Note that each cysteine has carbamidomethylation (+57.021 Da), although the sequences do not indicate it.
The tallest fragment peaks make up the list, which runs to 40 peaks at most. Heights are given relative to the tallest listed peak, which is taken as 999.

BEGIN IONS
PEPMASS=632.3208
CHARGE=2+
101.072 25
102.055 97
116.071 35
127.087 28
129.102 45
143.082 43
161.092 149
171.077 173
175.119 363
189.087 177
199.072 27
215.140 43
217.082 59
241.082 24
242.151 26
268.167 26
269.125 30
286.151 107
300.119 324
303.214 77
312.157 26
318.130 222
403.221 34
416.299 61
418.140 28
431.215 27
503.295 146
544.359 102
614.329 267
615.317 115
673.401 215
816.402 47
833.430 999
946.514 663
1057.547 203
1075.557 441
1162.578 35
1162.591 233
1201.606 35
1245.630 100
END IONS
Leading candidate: TSEICEQLKR
Confidence in the match: high, 99%
PTMs: only the fixed ones
Chemical formula: C51H90N16O19S
Calculated monoisotopic mass: 1262.6289 Da
Precursor error: -1.5 ppm
Backbone bonds with an ion: 9 of 9
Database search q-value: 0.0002
Taxon: Enterobacter cloacae
Residues the ladder does not order: none
Peak assignments:
* 101.07 = imm. Q
* 102.06 = imm. E
* 161.09 = a2
* 171.08 = b2-H2O
* 175.12 = y1
* 189.09 = b2
* 199.07 = int SE-H2O
* 217.08 = int SE
* 242.15 = int QL
* 300.12 = b3-H2O
* 303.21 = y2
* 318.13 = b3
* 403.22 = a4
* 416.30 = y3
* 418.14 = int CEQ
* 431.22 = b4
* 544.36 = y4
* 673.40 = y5
* 816.40 = y6-NH3
* 833.43 = y6
* 946.51 = y7
* 1057.55 = y8-H2O
* 1075.56 = y8
* 1162.59 = y9

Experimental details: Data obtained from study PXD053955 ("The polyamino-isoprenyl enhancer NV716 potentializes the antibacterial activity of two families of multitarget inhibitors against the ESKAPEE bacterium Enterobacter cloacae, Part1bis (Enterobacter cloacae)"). Organism of origin: Enterobacter cloacae. Sample conditions: strain: ATCC 23355; material: cell lysate; extract: streptavidin enrichment of click-labelled proteins. Proteins were subjected to digestion with trypsin. The instrument was Q Exactive Plus. Fragment m/z values are singly charged equivalents where a charge could be assigned, and as recorded otherwise.